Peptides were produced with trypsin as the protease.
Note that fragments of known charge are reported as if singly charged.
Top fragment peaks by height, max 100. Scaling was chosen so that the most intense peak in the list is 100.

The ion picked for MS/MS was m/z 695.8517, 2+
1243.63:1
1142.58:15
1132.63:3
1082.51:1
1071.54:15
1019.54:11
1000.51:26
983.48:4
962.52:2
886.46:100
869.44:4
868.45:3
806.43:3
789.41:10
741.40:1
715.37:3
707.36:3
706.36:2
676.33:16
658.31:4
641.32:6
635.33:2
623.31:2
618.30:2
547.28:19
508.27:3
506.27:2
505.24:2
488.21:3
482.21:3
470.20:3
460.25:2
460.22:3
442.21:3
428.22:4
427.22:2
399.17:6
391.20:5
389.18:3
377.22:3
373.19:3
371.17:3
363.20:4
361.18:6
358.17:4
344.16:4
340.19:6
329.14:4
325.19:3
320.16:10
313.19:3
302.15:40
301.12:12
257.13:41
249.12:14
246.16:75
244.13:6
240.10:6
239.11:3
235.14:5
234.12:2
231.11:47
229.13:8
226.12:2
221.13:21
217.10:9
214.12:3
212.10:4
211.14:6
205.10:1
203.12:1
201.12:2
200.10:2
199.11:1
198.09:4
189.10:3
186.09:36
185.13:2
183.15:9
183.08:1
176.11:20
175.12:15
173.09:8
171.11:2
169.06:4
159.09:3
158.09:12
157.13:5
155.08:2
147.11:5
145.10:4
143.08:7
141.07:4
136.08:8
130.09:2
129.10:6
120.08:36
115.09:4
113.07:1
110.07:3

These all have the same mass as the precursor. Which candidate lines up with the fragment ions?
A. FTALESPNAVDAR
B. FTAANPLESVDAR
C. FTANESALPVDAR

Candidate B. Matched b and y ions per candidate: 9 for A, 17 for B and 9 for C.

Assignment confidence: 0.99
Fragment annotation: y8 (886.46); y2 (246.16); b2-H2O (231.11); internal-AAN (257.13); b3-H2O (302.15); internal-AN (186.09); immonium F (120.08); y9 (1000.51); a2 (221.13); y5 (547.28); y6 (676.33); y1 (175.12); y10 (1071.54); y11 (1142.58); b2 (249.12); y1-NH3 (158.09); y7 (789.41); b3 (320.16); internal-PL-CO (183.15); internal-TA (173.09); y2-NH3 (229.13); internal-AA (143.08); internal-PL (211.14); internal-TAA (244.13); internal-PLE (340.19); y3 (361.18); b4 (391.20); y9-NH3 (983.48); y3-NH3 (344.16); internal-AA-CO (115.09); y6-H2O (658.31); a4 (363.20); internal-NP (212.10); y8-NH3 (869.44); internal-TAAN (358.17); internal-TA-CO (145.10); y8-H2O (868.45); b7 (715.37); b5-NH3 (488.21); internal-NPL (325.19); b4-H2O (373.19); internal-PLES (427.22); internal-TA-H2O (155.08); b5 (505.24); y4 (460.25); internal-TAA-H2O (226.12); y12 (1243.63)